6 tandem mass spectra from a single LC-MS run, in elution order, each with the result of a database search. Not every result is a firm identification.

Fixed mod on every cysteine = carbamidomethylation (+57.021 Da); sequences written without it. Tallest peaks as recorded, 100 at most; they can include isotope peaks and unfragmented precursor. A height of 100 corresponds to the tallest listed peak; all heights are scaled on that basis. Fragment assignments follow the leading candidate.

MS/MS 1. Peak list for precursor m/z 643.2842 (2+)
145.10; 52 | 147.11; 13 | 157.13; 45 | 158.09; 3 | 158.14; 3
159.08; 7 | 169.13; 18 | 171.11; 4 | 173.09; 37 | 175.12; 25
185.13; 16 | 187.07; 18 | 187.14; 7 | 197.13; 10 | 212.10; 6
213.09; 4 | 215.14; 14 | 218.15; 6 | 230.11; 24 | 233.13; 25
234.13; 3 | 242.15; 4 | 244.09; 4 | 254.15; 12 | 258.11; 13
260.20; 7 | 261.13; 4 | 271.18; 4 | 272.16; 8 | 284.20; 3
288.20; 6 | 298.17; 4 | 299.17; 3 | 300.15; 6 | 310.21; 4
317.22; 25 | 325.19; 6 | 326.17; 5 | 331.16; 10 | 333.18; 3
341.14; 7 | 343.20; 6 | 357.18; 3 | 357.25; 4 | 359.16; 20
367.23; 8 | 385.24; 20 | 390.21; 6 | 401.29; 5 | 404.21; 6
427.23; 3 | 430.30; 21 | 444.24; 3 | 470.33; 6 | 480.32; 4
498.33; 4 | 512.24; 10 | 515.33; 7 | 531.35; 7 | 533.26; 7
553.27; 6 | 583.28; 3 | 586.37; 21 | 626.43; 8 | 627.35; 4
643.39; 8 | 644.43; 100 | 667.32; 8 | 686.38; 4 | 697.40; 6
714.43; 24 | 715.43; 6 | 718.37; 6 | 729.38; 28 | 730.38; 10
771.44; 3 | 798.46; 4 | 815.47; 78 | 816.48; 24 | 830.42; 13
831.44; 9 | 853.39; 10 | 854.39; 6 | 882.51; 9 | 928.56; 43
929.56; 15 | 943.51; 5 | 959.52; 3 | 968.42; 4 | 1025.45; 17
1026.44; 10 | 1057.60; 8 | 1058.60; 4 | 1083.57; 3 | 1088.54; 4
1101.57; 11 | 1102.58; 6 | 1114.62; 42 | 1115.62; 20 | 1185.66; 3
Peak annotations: nothing assigned
Call: no confident match

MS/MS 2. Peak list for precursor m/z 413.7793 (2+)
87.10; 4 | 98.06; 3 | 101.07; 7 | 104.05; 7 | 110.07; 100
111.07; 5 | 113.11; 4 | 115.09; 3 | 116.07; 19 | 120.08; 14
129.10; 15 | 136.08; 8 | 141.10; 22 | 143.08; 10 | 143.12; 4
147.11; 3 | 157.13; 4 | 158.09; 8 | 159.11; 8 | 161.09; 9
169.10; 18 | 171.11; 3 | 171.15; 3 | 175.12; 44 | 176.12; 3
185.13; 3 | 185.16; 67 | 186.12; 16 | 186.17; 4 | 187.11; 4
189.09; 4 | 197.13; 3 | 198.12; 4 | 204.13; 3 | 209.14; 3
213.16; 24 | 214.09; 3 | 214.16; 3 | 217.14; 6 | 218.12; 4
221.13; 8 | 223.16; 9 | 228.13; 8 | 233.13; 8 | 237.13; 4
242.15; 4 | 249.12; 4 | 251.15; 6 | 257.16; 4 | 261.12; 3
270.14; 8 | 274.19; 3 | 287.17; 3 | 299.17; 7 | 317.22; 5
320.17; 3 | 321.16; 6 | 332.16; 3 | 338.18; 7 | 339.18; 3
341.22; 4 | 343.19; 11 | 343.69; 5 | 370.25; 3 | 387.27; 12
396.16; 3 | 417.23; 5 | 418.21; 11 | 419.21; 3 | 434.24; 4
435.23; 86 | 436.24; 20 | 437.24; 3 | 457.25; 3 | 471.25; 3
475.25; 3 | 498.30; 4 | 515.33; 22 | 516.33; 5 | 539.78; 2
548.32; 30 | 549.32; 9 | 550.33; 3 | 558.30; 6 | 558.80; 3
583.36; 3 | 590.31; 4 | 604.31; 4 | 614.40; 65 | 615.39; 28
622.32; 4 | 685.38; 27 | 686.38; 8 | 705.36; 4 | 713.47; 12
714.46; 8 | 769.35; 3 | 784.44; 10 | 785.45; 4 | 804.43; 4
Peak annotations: 185.16: a(2), 614.40: y(5), 175.12: y(1), 213.16: b(2), 515.33: y(4), 713.47: y(6), 387.27: y(3), 158.09: y(1)-NH3, 101.07: imm. Q, 516.33: y(4) isotope, 498.30: y(4)-NH3, 341.22: internal-VQL, 257.16: y(2)-NH3, 186.17: a(2) isotope, 370.25: y(3)-NH3, 274.19: y(2), 176.12: y(1) isotope
Call: LVVQLVR [95%]

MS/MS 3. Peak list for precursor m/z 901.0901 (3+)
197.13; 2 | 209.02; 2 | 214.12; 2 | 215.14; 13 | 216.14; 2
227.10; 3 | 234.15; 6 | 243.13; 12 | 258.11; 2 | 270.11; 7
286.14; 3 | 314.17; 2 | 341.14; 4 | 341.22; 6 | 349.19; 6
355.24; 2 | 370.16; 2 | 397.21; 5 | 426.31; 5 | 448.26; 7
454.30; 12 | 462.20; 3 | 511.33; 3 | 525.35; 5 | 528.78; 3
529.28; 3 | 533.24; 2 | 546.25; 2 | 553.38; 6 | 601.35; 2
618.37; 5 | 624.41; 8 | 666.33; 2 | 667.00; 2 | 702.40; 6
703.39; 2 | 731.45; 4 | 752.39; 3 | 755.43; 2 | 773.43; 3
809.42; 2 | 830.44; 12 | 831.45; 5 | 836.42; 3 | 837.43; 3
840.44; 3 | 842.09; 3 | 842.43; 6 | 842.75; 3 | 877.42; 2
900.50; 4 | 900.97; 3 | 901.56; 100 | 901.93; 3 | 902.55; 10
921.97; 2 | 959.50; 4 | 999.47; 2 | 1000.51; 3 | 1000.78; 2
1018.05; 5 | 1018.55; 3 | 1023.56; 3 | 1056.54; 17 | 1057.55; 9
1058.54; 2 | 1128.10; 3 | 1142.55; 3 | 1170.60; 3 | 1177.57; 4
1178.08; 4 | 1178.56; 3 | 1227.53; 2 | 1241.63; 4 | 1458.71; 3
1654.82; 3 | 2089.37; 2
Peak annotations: nothing assigned
Call: unassigned

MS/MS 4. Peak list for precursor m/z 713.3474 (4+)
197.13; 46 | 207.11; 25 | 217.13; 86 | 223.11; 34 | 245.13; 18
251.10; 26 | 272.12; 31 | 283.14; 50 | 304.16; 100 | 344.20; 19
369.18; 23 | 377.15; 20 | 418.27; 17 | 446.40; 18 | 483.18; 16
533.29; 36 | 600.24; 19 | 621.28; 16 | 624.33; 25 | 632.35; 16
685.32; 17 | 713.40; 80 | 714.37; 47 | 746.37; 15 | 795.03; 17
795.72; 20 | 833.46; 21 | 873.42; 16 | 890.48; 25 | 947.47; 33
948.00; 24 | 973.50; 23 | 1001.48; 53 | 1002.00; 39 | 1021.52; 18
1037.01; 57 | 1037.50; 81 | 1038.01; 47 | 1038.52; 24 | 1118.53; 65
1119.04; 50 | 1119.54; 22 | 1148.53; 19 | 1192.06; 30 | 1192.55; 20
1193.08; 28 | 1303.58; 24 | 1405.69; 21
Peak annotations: nothing assigned
Call: no peptide assigned

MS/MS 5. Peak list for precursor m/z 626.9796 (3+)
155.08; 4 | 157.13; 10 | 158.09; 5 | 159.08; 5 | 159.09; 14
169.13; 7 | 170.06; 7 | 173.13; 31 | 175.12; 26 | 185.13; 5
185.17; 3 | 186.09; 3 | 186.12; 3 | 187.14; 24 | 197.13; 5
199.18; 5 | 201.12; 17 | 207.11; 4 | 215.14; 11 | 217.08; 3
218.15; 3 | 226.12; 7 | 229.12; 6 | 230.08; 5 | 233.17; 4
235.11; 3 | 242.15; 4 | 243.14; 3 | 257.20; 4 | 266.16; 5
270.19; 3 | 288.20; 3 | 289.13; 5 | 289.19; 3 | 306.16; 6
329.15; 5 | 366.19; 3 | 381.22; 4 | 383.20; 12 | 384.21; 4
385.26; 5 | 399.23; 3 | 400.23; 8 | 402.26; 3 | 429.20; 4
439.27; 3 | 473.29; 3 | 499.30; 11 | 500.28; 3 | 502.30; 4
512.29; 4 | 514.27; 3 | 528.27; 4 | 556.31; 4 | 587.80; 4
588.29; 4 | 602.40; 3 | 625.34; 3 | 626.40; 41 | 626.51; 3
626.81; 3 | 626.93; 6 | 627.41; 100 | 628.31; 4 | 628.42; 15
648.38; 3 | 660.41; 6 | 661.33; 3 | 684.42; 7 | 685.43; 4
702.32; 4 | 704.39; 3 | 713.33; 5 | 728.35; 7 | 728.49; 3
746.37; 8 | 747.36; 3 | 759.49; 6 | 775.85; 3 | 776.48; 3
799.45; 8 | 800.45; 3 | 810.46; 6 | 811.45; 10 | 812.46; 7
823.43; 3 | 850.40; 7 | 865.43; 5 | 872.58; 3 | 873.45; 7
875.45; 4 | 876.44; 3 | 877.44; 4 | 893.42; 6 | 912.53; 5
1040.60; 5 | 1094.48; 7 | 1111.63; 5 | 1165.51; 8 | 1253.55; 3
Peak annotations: nothing assigned
Call: not identified

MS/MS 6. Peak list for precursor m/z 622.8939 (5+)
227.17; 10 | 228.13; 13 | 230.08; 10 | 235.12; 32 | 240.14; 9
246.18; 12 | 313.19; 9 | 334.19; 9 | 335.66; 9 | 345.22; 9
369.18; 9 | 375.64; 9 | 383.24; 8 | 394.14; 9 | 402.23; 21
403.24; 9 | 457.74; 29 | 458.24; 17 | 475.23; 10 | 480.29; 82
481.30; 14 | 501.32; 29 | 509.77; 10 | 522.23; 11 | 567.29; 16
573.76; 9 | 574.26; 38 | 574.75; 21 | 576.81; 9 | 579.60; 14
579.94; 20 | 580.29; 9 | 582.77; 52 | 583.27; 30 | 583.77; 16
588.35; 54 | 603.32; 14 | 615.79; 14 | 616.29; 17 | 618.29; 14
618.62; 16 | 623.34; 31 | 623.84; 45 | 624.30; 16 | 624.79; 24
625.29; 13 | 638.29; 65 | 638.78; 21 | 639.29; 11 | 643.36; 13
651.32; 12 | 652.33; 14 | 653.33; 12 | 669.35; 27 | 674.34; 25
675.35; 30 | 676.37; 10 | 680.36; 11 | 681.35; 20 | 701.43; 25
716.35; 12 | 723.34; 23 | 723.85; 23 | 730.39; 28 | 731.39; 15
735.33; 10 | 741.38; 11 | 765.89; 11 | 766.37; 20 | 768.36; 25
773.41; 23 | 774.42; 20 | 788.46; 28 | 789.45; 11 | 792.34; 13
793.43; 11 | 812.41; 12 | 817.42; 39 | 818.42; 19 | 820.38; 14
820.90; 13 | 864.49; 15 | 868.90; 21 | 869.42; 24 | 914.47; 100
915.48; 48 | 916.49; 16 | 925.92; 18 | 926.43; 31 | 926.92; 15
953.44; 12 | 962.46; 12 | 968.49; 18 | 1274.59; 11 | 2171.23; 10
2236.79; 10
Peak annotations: nothing assigned
Call: none found

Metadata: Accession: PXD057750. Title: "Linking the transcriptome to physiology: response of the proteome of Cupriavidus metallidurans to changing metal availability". Taxonomy: Cupriavidus metallidurans CH34. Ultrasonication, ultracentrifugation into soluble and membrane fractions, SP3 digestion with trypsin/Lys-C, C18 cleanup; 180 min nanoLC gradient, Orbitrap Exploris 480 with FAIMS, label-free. The sample: medium: Tris-buffered mineral salt medium with sodium gluconate. Digestion protease: trypsin. Setup: Orbitrap Exploris 480, HCD.